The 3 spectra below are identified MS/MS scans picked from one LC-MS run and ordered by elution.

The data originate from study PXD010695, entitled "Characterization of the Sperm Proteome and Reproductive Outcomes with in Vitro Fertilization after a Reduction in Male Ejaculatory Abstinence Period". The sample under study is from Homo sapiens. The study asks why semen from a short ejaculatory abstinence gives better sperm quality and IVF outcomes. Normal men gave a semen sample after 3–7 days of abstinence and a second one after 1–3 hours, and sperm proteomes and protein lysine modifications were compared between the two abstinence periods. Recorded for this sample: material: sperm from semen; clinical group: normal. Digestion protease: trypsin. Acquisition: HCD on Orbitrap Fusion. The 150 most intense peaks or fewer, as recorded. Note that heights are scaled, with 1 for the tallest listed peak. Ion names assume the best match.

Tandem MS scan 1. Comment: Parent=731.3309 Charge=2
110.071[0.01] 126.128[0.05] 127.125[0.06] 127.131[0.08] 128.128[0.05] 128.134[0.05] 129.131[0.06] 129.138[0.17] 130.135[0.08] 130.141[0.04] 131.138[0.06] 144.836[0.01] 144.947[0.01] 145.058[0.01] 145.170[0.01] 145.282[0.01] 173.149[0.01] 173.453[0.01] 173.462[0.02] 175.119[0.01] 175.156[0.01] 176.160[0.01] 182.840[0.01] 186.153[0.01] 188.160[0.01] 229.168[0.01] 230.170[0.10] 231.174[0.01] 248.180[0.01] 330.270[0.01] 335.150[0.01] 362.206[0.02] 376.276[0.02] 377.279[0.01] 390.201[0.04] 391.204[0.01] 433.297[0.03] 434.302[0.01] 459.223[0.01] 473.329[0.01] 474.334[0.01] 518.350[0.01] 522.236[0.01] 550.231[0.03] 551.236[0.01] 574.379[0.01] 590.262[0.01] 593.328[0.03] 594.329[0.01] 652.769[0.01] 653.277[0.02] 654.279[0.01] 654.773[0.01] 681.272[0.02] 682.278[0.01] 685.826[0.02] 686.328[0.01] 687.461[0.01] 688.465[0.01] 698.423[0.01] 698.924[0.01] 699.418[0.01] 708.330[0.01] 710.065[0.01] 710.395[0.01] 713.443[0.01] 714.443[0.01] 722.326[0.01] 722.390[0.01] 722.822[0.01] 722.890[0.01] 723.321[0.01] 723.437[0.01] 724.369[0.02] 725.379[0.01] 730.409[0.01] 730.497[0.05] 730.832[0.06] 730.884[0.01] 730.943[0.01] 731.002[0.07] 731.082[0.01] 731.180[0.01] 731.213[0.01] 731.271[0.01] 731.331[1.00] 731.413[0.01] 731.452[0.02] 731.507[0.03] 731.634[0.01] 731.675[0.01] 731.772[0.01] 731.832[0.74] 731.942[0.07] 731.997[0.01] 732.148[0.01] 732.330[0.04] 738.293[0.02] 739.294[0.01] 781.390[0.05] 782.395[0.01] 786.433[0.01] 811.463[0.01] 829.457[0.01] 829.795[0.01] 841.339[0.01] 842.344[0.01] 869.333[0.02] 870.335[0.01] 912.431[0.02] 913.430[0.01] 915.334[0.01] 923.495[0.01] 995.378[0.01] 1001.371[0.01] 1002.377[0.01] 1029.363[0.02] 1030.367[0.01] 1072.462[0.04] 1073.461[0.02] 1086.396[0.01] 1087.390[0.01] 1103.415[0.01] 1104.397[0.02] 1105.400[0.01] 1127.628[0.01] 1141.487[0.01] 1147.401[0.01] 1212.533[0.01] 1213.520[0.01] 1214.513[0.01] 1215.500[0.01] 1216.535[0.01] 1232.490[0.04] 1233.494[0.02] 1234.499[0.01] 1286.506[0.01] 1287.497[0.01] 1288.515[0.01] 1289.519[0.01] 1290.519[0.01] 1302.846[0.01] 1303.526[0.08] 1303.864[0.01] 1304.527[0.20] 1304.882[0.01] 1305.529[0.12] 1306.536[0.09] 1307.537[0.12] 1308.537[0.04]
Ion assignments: 376.276 = y1 +K(+229.16) | 433.297 = y2 +G | 593.328 = y3 +C(+57.02) | 724.369 = y4 +M | 781.390 = y5 +G | 912.431 = y6 +M | 1072.462 = y7 +C(+57.02) | 390.201 = b1 +(+229.16)-C(+57.02) | 550.231 = b2 +C(+57.02) | 681.272 = b3 +M | 738.293 = b4 +G | 869.333 = b5 +M | 1029.363 = b6 +C(+57.02) | 362.206 = a1 | 522.236 = a2 | 653.277 = a3 | 841.339 = a5 | 1001.371 = a6 | 722.326 = precursor-H2O^2 | 722.822 = precursor-NH3^2 | 731.331 = precursor^2 | 230.170 = cleaved tag | 126.128 = reporter ion | 127.125 = reporter ion | 127.131 = reporter ion | 128.128 = reporter ion | 128.134 = reporter ion | 129.131 = reporter ion | 129.138 = reporter ion | 130.135 = reporter ion | 130.141 = reporter ion | 131.138 = reporter ion | 231.174 = cleaved tag M+1 | 377.279 = y1 M+1 | 391.204 = b1 M+1 | 434.302 = y2 M+1 | 551.236 = b2 M+1 | 594.329 = y3 M+1 | 654.279 = a3 M+1 | 682.278 = b3 M+1 | 723.321 = precursor-NH3^2 M+1 | 725.379 = y4 M+1 | 739.294 = b4 M+1 | 782.395 = y5 M+1 | 842.344 = a5 M+1 | 870.335 = b5 M+1 | 913.430 = y6 M+1 | 1002.377 = a6 M+1 | 1030.367 = b6 M+1 | 1073.461 = y7 M+1
Best hit: (+229.16)-C(+57.02)C(+57.02)MGMC(+57.02)GK(+229.16)
Confidence: confident
Bond coverage: 7 of 7; Organism: Homo sapiens

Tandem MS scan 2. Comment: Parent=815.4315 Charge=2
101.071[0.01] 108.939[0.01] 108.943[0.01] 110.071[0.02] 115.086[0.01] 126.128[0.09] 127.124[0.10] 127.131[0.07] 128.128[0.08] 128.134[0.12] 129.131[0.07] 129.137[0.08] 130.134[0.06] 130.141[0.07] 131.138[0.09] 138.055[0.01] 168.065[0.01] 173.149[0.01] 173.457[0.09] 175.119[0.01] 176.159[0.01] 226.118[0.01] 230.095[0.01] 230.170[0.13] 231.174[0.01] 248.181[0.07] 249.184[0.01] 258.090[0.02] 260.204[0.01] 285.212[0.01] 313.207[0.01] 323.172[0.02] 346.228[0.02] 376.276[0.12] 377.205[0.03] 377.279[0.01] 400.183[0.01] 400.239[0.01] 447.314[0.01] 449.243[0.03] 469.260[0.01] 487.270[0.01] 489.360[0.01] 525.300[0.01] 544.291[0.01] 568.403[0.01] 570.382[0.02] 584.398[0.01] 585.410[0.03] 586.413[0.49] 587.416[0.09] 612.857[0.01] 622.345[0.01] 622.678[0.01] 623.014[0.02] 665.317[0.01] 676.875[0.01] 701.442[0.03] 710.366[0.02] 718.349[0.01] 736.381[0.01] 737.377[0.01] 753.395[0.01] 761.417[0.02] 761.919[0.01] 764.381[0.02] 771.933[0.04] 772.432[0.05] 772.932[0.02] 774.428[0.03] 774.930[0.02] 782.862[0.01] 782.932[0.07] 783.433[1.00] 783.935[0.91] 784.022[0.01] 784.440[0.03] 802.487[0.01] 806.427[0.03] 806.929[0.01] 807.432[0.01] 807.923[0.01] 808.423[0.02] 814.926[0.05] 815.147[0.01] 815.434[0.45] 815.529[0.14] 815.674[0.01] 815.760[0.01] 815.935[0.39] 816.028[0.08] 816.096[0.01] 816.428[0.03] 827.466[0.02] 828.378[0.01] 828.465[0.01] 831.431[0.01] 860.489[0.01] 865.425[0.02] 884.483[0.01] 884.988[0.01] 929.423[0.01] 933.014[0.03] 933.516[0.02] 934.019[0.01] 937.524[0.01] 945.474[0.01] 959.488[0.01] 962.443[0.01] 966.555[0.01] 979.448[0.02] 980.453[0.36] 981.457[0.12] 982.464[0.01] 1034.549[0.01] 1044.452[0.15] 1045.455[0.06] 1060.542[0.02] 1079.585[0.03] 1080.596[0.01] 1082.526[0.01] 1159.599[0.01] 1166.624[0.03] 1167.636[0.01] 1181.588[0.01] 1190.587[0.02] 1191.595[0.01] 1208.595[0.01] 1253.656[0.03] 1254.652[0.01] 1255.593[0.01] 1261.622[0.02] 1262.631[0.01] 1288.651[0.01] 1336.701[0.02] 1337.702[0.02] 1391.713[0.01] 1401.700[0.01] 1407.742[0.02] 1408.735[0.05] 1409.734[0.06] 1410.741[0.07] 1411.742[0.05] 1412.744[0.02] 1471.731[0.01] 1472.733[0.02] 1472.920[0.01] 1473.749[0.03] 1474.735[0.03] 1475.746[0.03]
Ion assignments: 376.276 = y1 +K(+229.16) | 489.360 = y2 +L | 586.413 = y3 +P | 701.442 = y4 +D | 802.487 = y5 +T | 1079.585 = y8 +GGY | 1166.624 = y9 +S | 1253.656 = y10 +S | 377.205 = b1 +(+229.16)-M(+15.99) | 665.317 = b5 | 828.378 = b6 +Y | 929.423 = b7 +T | 1044.452 = b8 +D | 568.403 = y3-H2O | 400.239 = b2-CH4SO | 487.270 = b3-CH4SO | 544.291 = b4-CH4SO | 764.381 = b6-CH4SO | 865.425 = b7-CH4SO | 980.453 = b8-CH4SO | 1190.587 = b10-CH4SO | 783.433 = precursor-CH4SO^2 | 806.427 = precursor-H2O^2 | 815.434 = precursor^2 | 230.170 = cleaved tag | 126.128 = reporter ion | 127.124 = reporter ion | 127.131 = reporter ion | 128.128 = reporter ion | 128.134 = reporter ion | 129.131 = reporter ion | 129.137 = reporter ion | 130.134 = reporter ion | 130.141 = reporter ion | 131.138 = reporter ion | 231.174 = cleaved tag M+1 | 377.279 = y1 M+1 | 587.416 = y3 M+1 | 783.935 = precursor-CH4SO^2 M+1 | 784.440 = precursor-CH4SO^2 M+2 | 806.929 = precursor-H2O^2 M+1 | 807.432 = precursor-H2O^2 M+2 | 981.457 = b8-CH4SO M+1 | 982.464 = b8-CH4SO M+2 | 1045.455 = b8 M+1 | 1080.596 = y8 M+1 | 1167.636 = y9 M+1 | 1191.595 = b10-CH4SO M+1 | 1254.652 = y10 M+1
Best hit: (+229.16)-M(+15.99)SSGGYTDPLK(+229.16)
Confidence: confident
Bond coverage: 9 of 10; Organism: Homo sapiens
Likely co-fragmented peptide: (+229.16)-AHSPMIAVGSDDSSPNAMAK(+229.16), 3+, precursor 815.42. Ions: 447.314 = y2 | 525.300 = b3 | 753.395 = b5 | 860.489 = y6 | 1034.549 = y8

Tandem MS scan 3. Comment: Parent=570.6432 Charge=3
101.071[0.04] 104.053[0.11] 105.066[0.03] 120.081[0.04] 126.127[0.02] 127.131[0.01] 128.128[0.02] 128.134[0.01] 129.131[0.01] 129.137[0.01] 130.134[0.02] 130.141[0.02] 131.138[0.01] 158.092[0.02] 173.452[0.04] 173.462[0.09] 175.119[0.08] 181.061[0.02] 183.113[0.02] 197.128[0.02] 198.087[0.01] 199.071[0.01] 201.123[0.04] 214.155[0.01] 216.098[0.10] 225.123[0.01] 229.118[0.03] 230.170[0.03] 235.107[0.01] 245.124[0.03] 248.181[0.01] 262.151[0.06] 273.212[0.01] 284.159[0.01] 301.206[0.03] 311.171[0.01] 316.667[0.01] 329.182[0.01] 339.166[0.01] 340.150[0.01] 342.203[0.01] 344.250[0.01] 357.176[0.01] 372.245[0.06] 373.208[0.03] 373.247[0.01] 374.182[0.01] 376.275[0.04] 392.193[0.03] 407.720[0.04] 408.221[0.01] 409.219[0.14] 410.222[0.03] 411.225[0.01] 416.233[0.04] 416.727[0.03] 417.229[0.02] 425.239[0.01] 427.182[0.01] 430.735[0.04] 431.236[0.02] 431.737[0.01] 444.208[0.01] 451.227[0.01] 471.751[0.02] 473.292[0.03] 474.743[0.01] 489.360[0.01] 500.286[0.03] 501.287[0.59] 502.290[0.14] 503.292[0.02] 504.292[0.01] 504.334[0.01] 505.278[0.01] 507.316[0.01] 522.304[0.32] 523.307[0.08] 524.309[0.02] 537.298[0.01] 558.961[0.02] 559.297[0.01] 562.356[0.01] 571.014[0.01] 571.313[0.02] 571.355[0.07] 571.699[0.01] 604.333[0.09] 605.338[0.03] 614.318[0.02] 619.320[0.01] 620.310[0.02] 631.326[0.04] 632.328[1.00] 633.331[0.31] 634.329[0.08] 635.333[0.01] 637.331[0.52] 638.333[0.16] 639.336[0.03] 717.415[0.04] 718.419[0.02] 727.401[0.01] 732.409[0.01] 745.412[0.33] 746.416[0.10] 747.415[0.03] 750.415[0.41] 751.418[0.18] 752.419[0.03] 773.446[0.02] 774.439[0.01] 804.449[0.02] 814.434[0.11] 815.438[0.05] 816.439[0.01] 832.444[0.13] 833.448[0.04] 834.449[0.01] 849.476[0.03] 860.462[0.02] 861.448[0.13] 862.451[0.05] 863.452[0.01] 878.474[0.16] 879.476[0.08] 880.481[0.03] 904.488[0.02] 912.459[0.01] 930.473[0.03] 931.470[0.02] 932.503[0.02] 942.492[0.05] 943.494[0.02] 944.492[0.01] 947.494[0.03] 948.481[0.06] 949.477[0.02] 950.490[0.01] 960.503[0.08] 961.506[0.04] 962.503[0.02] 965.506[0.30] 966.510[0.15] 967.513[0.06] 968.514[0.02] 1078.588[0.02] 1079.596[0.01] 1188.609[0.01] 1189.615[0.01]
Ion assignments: 175.119 = y1 +R | 262.151 = y2 +S | 409.219 = y3 +F | 522.304 = y4 +L | 637.331 = y5 +D | 750.415 = y6 +L | 878.474 = y7 +Q | 965.506 = y8 +S | 1078.588 = y9 +L | 301.206 = b1 +(+229.16)-A | 372.245 = b2 +A | 501.287 = b3 +E | 632.328 = b4 +M | 745.412 = b5 +L | 832.444 = b6 +S | 960.503 = b7 +Q | 1188.609 = b9 +LD | 158.092 = y1-NH3 | 245.124 = y2-NH3 | 392.193 = y3-NH3 | 504.292 = y4-H2O | 505.278 = y4-NH3 | 619.320 = y5-H2O | 620.310 = y5-NH3 | 732.409 = y6-H2O | 860.462 = y7-H2O | 861.448 = y7-NH3 | 430.735 = y7-H2O^2 | 947.494 = y8-H2O | 948.481 = y8-NH3 | 474.743 = y8-NH3^2 | 614.318 = b4-H2O | 727.401 = b5-H2O | 814.434 = b6-H2O | 942.492 = b7-H2O | 273.212 = a1 | 344.250 = a2 | 473.292 = a3 | 604.333 = a4 | 717.415 = a5 | 804.449 = a6 | 932.503 = a7 | 183.113 = int LS-H2O | 198.087 = int SQ-H2O | 201.123 = int LS | 216.098 = int SQ | 229.118 = int LD | 235.107 = int FS | 311.171 = int LSQ-H2O | 329.182 = int LSQ | 342.203 = int LDL | 357.176 = int QLD | 444.208 = int SQLD | 101.071 = immonium Q | 104.053 = immonium M | 120.081 = immonium F | 230.170 = cleaved tag | 126.127 = reporter ion | 127.131 = reporter ion | 128.128 = reporter ion | 128.134 = reporter ion | 129.131 = reporter ion | 129.137 = reporter ion | 130.134 = reporter ion | 130.141 = reporter ion | 131.138 = reporter ion | 373.247 = b2 M+1 | 410.222 = y3 M+1 | 411.225 = y3 M+2 | 431.236 = y7-H2O^2 M+1 | 431.737 = y7-H2O^2 M+2 | 502.290 = b3 M+1 | 503.292 = b3 M+2 | 523.307 = y4 M+1 | 524.309 = y4 M+2 | 605.338 = a4 M+1 | 633.331 = b4 M+1 | 634.329 = b4 M+2 | 635.333 = b4 M+3 | 638.333 = y5 M+1 | 639.336 = y5 M+2 | 718.419 = a5 M+1 | 746.416 = b5 M+1 | 747.415 = b5 M+2 | 751.418 = y6 M+1 | 752.419 = y6 M+2 | 815.438 = b6-H2O M+1 | 816.439 = b6-H2O M+2 | 833.448 = b6 M+1 | 834.449 = b6 M+2 | 862.451 = y7-NH3 M+1 | 863.452 = y7-NH3 M+2 | 879.476 = y7 M+1 | 880.481 = y7 M+2 | 943.494 = b7-H2O M+1 | 944.492 = b7-H2O M+2 | 949.477 = y8-NH3 M+1 | 961.506 = b7 M+1 | 962.503 = b7 M+2 | 966.510 = y8 M+1 | 967.513 = y8 M+2 | 968.514 = y8 M+3 | 1079.596 = y9 M+1 | 1189.615 = b9 M+1
Best hit: (+229.16)-AAEMLSQLDLFSR
Confidence: confident
Bond coverage: 12 of 12; Organism: Homo sapiens